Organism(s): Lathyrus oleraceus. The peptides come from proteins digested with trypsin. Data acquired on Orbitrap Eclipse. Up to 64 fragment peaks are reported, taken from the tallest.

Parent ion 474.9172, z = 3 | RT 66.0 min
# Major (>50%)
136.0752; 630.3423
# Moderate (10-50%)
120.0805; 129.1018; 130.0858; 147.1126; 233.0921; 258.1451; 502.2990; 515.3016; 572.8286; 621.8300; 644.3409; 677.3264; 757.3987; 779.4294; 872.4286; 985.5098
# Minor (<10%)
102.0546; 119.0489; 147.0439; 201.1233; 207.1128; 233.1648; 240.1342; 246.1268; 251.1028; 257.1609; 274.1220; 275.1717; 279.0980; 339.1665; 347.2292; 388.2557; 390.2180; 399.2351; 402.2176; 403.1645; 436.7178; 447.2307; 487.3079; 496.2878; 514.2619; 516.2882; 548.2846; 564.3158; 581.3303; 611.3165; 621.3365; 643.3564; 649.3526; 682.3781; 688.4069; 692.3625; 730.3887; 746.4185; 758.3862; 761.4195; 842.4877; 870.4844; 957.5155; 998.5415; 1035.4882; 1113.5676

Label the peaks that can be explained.
147.1126: y1 +K
275.1717: y2 +Q
388.2557: y3 +L
502.2990: y4 +N
746.4185: y6 +PF
516.2882: y8++ +RE
572.8286: y9++ +L
630.3423: y10++ +D
279.0980: b2 +YD
548.2846: b4 +LR
677.3264: b5 +E
339.1665: b5++
1035.4882: b8 +PFN
129.1018: y1-H2O
130.0858: y1-NH3
257.1609: y2-H2O
258.1451: y2-NH3
564.3158: y9-NH3++
621.3365: y10-H2O++
621.8300: y10-NH3++
251.1028: a2
399.2351: internal LRE
496.2878: internal LREP
514.2619: internal DLRE
102.0546: imm(E)
120.0805: imm(F)
136.0752: imm(Y)

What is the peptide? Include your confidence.
1. YDLREPFNLQK - 99%